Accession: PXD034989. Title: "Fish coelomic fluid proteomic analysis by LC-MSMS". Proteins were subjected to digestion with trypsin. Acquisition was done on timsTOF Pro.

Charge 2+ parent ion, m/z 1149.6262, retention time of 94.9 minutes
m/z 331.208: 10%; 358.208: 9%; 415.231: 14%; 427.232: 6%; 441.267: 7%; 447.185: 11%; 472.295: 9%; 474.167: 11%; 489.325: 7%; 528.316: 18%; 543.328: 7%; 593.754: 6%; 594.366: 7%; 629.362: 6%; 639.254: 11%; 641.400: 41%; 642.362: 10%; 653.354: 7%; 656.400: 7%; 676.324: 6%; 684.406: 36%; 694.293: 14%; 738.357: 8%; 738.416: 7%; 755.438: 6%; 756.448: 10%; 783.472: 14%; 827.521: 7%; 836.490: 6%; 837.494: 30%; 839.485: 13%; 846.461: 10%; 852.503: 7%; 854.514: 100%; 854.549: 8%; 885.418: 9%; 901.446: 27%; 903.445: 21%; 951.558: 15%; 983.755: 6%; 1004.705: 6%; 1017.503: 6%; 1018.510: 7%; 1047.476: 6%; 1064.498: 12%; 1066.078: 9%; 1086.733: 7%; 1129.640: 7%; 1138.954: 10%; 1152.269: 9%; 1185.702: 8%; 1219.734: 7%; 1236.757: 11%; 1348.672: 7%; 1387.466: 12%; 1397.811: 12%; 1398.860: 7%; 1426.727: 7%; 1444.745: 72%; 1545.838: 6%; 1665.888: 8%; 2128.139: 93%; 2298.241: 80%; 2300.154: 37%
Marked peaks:
  854.514 b(8)
  2128.139 y(19)
  2298.241 p
  1444.745 y(13)
  641.400 b(6)
  684.406 int(PFLLNV)
  837.494 b(8)-NH3
  901.446 y(8)
  528.316 b(5)
  951.558 b(9)
  415.231 b(4)
  1397.811 b(13)
  1064.498 y(9)
  738.416 b(7)-NH3
  1426.727 y(13)-H2O
  755.438 b(7)
  676.324 y(6)
  1047.476 y(9)-NH3
  836.490 b(8)-H2O
Peptide call: VAPFLLNVPGLLYPQAQDNTK
Certainty: 0.99
Runners-up: n/a
Mods: none
Molecular formula: C107H168N26O30
Calculated monoisotopic mass: 2297.2420 Da
Explained intensity: 58%